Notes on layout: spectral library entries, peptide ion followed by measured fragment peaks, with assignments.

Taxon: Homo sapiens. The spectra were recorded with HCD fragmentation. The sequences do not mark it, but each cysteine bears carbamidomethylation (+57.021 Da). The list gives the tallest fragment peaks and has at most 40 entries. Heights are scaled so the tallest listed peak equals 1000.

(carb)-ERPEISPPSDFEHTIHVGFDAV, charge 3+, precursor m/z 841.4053
m/z 755.369 intensity 1000 id b6
m/z 110.071 intensity 792 id immonium H
m/z 120.081 intensity 655 id immonium F
m/z 1151.532 intensity 363 id b10
m/z 329.157 intensity 287 id b2
m/z 737.358 intensity 287 id b6-H2O
m/z 320.124 intensity 259 id int(GFD)
m/z 189.124 intensity 248 id y2
m/z 1049.562 intensity 243
m/z 607.307 intensity 235 id y6
m/z 886.499 intensity 233
m/z 744.371 intensity 229 id y7
m/z 118.086 intensity 204 id y1
m/z 668.336 intensity 201 id b5
m/z 391.160 intensity 200 id int(GFDA)
m/z 397.170 intensity 181 id int(PPSD)
m/z 252.109 intensity 167
m/z 958.504 intensity 166 id y9
m/z 419.190 intensity 163 id int(VGFD)
m/z 1095.553 intensity 161 id y10
m/z 743.443 intensity 146
m/z 187.071 intensity 143 id int(DA)
m/z 1084.542 intensity 131
m/z 462.235 intensity 129
m/z 136.076 intensity 118
m/z 556.253 intensity 113
m/z 249.124 intensity 113 id int(FE-CO)
m/z 907.443 intensity 104
m/z 205.097 intensity 100 id b3-NH3++
m/z 287.171 intensity 98
m/z 451.220 intensity 96 id y4
m/z 166.707 intensity 96
m/z 1428.645 intensity 96
m/z 773.413 intensity 93
m/z 380.167 intensity 92
m/z 490.228 intensity 90 id y5-H2O
m/z 1226.572 intensity 85
m/z 1303.634 intensity 83
m/z 1596.136 intensity 83
m/z 277.119 intensity 82 id int(FE)
Probability correct: 99%

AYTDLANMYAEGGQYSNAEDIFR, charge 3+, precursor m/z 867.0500
m/z 951.450 intensity 1000 id y8
m/z 1114.513 intensity 697 id y9
m/z 136.076 intensity 667 id immonium Y
m/z 864.424 intensity 427 id y7
m/z 157.133 intensity 423 id int(LA-CO)
m/z 750.376 intensity 379 id y6
m/z 185.128 intensity 360 id int(LA)
m/z 1028.019 intensity 349
m/z 679.343 intensity 342 id y5
m/z 207.113 intensity 304 id a2
m/z 314.172 intensity 277
m/z 322.188 intensity 245 id y2
m/z 550.299 intensity 234 id y4
m/z 235.107 intensity 224 id b2
m/z 201.124 intensity 219 id int(DL-CO)
m/z 1097.493 intensity 202 id y9-NH3
m/z 243.134 intensity 197
m/z 175.119 intensity 184 id y1
m/z 435.272 intensity 183 id y3
m/z 1356.621 intensity 183 id y12
m/z 1127.628 intensity 172
m/z 1027.528 intensity 163
m/z 880.393 intensity 158 id b8
m/z 129.102 intensity 145
m/z 970.476 intensity 144
m/z 751.395 intensity 140
m/z 229.118 intensity 138 id int(DL)
m/z 749.360 intensity 121
m/z 243.109 intensity 121 id int(GGQ)
m/z 201.087 intensity 120 id int(AE)
m/z 870.433 intensity 118
m/z 732.325 intensity 117 id b7-NH3
m/z 864.958 intensity 117
m/z 120.081 intensity 116 id immonium F
m/z 935.446 intensity 115
m/z 769.432 intensity 115
m/z 684.317 intensity 114
m/z 186.087 intensity 108 id int(AN)
m/z 173.128 intensity 106
m/z 934.419 intensity 103 id y8-NH3
Probability correct: 99%